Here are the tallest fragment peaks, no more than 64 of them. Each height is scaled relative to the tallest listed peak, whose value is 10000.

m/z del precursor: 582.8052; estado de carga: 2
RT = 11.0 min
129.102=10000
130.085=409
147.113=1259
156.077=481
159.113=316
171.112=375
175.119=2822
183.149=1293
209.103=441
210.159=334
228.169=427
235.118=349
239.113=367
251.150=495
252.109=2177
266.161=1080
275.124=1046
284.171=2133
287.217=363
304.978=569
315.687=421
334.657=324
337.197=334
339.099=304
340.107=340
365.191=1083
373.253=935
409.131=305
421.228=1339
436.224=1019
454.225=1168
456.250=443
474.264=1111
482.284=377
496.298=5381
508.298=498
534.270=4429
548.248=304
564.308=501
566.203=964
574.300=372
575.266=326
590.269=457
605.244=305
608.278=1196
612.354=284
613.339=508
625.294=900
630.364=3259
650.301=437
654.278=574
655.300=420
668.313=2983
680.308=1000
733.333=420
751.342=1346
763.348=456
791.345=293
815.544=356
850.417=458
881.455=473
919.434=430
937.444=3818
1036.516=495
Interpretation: KVSVASGDHHK [secure]
Modifications: none | Molecular formula: C49H81N17O16 | Monoisotopic mass: 1163.6047 Da | Matched intensity: 37% | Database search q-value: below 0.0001 | Protein match: RING finger protein 17 (Rnf17, Q99MV7) | Residues: 36-46 | Precursor neutral mass: 1163.596 Da
Fragment matches:
129.102=10000 = y1-H2O
130.085=409 = y1-NH3
147.113=1259 = y1
156.077=481 = ?
159.113=316 = ?
171.112=375 = ?
175.119=2822 = ?
183.149=1293 = ?
209.103=441 = ?
210.159=334 = b2-H2O
228.169=427 = b2
235.118=349 = ?
239.113=367 = ?
251.150=495 = ?
252.109=2177 = ?
266.161=1080 = y2-H2O
275.124=1046 = ?
284.171=2133 = y2
287.217=363 = ?
304.978=569 = ?
315.687=421 = ?
334.657=324 = ?
337.197=334 = ?
339.099=304 = ?
340.107=340 = ?
365.191=1083 = ?
373.253=935 = ?
409.131=305 = ?
421.228=1339 = y3
436.224=1019 = ?
454.225=1168 = ?
456.250=443 = ?
474.264=1111 = ?
482.284=377 = ?
496.298=5381 = ?
508.298=498 = ?
534.270=4429 = ?
548.248=304 = ?
564.308=501 = ?
566.203=964 = ?
574.300=372 = parent-NH3^2
575.266=326 = y5-H2O
590.269=457 = ?
605.244=305 = ?
608.278=1196 = ?
612.354=284 = ?
613.339=508 = ?
625.294=900 = ?
630.364=3259 = ?
650.301=437 = ?
654.278=574 = ?
655.300=420 = ?
668.313=2983 = ?
680.308=1000 = y6
733.333=420 = y7-H2O
751.342=1346 = y7
763.348=456 = ?
791.345=293 = ?
815.544=356 = ?
850.417=458 = y8
881.455=473 = b9
919.434=430 = y9-H2O
937.444=3818 = y9
1036.516=495 = y10

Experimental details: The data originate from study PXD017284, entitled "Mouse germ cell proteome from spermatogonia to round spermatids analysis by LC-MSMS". Organism of origin: Mus musculus. Sample details: material: male germ cells; fraction: fraction 1. Peptides were produced with trypsin as the protease. Instrument: Q Exactive HF (fragmentation by HCD).